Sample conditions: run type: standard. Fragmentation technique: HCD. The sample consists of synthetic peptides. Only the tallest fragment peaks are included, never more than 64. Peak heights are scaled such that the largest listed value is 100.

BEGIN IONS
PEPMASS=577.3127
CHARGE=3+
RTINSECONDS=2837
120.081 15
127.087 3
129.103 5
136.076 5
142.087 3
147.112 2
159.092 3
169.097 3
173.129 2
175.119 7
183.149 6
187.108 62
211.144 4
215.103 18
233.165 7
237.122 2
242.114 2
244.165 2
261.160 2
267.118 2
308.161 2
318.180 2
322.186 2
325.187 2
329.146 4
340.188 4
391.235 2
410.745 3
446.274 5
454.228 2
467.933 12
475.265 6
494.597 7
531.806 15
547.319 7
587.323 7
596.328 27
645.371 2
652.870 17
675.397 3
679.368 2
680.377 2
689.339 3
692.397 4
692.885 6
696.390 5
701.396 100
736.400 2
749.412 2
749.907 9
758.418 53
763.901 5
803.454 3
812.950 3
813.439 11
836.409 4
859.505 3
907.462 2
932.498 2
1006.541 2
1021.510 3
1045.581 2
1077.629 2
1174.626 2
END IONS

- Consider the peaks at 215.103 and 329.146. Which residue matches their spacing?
  The match is asparagine (N): gap 114.043, residue mass 114.043.

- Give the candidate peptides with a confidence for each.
  * DVNPLELEQTIRFR, confident, 99%

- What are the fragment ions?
  120.081 (Imm-F), 175.119 (y1), 183.149 (int. PL-CO), 187.108 (a2), 211.144 (int. PL), 215.103 (b2), 322.186 (y2), 325.187 (int. NPL), 329.146 (b3), 340.188 (int. PLE), 410.745 (y6++), 454.228 (int. NPLE), 467.933 (y11+++), 475.265 (y7++), 531.806 (y8++), 587.323 (y9-H2O++), 596.328 (y9++), 652.870 (y10++), 675.397 (y5-NH3), 692.397 (y11-H2O++), 692.885 (y11-NH3++), 701.396 (y11++), 749.412 (y12-H2O++), 749.907 (y12-NH3++), 758.418 (y12++), 803.454 (y6-NH3), 932.498 (y7-NH3), 1045.581 (y8-NH3), 1174.626 (y9-NH3)